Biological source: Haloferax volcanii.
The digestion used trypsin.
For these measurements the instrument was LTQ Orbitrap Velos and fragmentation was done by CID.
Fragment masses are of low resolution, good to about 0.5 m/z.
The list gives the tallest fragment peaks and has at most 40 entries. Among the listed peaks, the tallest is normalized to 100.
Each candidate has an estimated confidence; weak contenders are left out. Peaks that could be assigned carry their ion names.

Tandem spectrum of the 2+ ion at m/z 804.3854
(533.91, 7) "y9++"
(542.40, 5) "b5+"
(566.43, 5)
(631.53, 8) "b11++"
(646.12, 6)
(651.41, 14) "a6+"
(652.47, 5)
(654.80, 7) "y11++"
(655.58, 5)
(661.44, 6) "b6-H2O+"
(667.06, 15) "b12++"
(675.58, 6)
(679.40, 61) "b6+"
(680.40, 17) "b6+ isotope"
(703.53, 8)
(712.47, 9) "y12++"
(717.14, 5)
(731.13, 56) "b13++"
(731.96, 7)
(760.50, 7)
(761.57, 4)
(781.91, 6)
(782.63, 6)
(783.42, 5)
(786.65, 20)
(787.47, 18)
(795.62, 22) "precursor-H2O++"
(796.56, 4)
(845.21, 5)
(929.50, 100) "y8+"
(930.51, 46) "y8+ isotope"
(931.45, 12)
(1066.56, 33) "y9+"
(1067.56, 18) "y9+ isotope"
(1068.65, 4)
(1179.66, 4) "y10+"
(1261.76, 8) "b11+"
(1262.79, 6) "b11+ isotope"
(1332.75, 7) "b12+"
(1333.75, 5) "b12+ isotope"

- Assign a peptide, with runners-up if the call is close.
  LADELHPERAEAQE, 0.99

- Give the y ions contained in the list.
  y8, y9, y10, y11 and y12.

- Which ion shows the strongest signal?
  The identity of the m/z 929.50 peak is y8+: the last 8 residues (PERAEAQE), charge 1+.